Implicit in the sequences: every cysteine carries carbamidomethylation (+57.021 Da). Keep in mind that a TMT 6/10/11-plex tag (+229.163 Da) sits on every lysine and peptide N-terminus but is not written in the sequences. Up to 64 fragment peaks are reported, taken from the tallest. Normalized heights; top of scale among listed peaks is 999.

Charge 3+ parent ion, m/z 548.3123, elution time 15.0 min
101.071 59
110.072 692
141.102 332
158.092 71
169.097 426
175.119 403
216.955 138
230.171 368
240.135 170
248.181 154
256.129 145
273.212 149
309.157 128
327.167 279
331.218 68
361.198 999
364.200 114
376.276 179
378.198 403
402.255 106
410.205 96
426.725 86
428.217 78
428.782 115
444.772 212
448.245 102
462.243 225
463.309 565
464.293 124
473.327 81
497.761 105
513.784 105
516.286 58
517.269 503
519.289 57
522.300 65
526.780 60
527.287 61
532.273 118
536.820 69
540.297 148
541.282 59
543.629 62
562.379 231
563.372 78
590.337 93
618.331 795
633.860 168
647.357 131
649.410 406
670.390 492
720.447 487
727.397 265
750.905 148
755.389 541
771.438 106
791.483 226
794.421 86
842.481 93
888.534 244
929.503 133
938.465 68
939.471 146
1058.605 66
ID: TSEAHPAASVSK, probability 99%
Mods: only the fixed ones
Share of listed intensity explained: 56%
Bonds covered: 9 of 11
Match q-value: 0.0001
Protein's organism: Rattus norvegicus
Observed mass: 1641.915 Da
Stretches of unproven order: S2-A4
Interpreted peaks: Imm-H 110.072, internal-PA-CO 141.102, internal-PA 169.097, whole tag 230.171, internal-PAA 240.135, internal-PAAS 327.167, b1 331.218, y1 376.276, b5++ 378.198, b6++ 426.725, y7++ 444.772, b7++ 462.243, y2 463.309, b8++ 497.761, b9-H2O++ 532.273, b9++ 541.282, y3 562.379, a4 590.337, b4 618.331, y4 649.410, y5 720.447, a5 727.397, b5 755.389, y6 791.483, y7 888.534

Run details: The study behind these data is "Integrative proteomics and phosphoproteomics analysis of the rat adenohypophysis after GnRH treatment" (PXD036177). The sample was sourced from Rattus norvegicus. Sample conditions: material: adenohypophysis; multiplexed conditions: negative control and GnRH (gonadorelin) treated. The digestion used trypsin. Instrument: Q Exactive HF, HCD.